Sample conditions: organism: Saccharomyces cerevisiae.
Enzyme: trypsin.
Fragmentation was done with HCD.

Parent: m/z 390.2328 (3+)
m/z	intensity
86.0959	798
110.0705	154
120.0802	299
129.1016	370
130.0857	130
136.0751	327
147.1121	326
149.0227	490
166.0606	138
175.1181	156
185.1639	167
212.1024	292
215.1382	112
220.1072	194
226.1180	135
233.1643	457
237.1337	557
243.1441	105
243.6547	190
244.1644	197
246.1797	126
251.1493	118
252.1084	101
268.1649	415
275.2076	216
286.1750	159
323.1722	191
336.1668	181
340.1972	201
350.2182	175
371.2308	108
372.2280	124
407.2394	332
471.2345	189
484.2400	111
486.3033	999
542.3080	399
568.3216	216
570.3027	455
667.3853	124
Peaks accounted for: 86.0959 immonium L/I, 110.0705 immonium H, 129.1016 y1-H2O, 130.0857 y1-NH3, 136.0751 immonium Y, 147.1121 y1, 212.1024 int PN, 237.1337 b2, 243.1441 int NK, 243.6547 y4²⁺, 251.1493 int HI, 275.2076 y2, 340.1972 int PNK, 350.2182 b3, 372.2280 y3-NH3, 407.2394 b4, 471.2345 int HIGY, 486.3033 y4, 542.3080 a5, 570.3027 b5
Match: VHIGYIPNKK
ID confidence: 99%
Matched intensity: 61% | Precursor neutral mass: 1167.677 Da | Order taken from the database: V1-H2, P7-N8